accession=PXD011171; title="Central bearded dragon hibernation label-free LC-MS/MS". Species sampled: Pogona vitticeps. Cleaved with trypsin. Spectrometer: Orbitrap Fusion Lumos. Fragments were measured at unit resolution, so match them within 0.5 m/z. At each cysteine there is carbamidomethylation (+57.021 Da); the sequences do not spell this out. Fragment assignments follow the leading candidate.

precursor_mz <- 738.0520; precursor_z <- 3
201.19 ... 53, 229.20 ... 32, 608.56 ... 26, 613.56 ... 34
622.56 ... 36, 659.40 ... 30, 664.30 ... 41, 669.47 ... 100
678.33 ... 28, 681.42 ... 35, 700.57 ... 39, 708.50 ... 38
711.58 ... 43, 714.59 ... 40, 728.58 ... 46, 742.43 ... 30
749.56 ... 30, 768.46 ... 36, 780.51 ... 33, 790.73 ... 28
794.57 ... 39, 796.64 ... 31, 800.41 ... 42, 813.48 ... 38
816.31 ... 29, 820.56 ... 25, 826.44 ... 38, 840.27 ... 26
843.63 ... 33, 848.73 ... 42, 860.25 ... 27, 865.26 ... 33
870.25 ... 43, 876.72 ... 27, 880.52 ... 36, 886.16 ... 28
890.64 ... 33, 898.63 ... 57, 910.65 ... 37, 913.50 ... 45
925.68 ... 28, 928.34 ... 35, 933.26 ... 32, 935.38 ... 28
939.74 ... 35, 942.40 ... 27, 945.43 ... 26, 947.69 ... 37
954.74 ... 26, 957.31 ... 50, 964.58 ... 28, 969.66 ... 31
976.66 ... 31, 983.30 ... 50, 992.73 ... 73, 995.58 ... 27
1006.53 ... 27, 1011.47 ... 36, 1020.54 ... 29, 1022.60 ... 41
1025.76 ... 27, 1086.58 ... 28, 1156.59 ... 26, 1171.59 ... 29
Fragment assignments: 669.47 y(6), 898.63 y(8) +TQ, 969.66 y(9) +A, 1171.59 y(11) +DS, 742.43 y(14)(2+) +AIQ, 957.31 y(18)(2+), 992.73 y(19)(2+) +A, 229.20 b(2) +DL, 800.41 b(8), 913.50 b(9) +I, 1156.59 b(11) +QD, 622.56 b(12)(2+) +S, 708.50 b(14)(2+) +AT, 201.19 a(2)
Sequence: DLADEGKAIQDSATQPTVKPK [0.99]
Modified residues: none; Error: -1.9 ppm; Explained intensity: 28%; Measured neutral mass: 2211.134 Da; Order not fixed by the main ion series: D1-L2, D4-K7, P16-K21